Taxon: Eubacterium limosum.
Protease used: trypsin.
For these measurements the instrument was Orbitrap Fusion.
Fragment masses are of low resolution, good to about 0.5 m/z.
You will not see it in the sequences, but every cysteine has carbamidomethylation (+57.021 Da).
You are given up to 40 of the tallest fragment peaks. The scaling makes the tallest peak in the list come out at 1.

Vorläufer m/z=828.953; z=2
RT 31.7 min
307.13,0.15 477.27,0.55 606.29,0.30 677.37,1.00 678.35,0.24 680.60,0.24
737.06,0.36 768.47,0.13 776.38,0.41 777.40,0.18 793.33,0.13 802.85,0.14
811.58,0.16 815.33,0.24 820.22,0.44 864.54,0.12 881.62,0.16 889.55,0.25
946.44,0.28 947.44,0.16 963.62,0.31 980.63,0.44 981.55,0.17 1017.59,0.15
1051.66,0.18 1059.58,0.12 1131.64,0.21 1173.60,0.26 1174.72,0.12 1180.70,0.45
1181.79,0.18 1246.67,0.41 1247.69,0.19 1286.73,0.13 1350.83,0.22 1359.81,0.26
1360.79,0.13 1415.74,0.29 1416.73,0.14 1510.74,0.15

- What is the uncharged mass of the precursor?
  From (m/z − 1.00728) × 2 we get 1655.891 Da.

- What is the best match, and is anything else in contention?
  ALILDNQLVAEGICK (99%)

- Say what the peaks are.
  307.13 [y2], 477.27 [y4], 606.29 [y5], 677.37 [y6], 776.38 [y7], 889.55 [y8], 1017.59 [y9], 1131.64 [y10], 1246.67 [y11], 1359.81 [y12], 680.60 [y12²⁺], 737.06 [y13²⁺], 793.33 [y14²⁺], 768.47 [b7], 881.62 [b8], 980.63 [b9], 1051.66 [b10], 1180.70 [b11], 1350.83 [b13], 1510.74 [b14], 864.54 [b8-NH3], 963.62 [b9-NH3], 820.22 [precursor-H2O²⁺], 678.35 [y6 M+1], 777.40 [y7 M+1], 981.55 [b9 M+1], 1181.79 [b11 M+1], 1247.69 [y11 M+1], 1360.79 [y12 M+1]

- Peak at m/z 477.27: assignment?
  m/z 477.27 is labelled y4, which refers to the last 4 residues (GICK), charge 1+.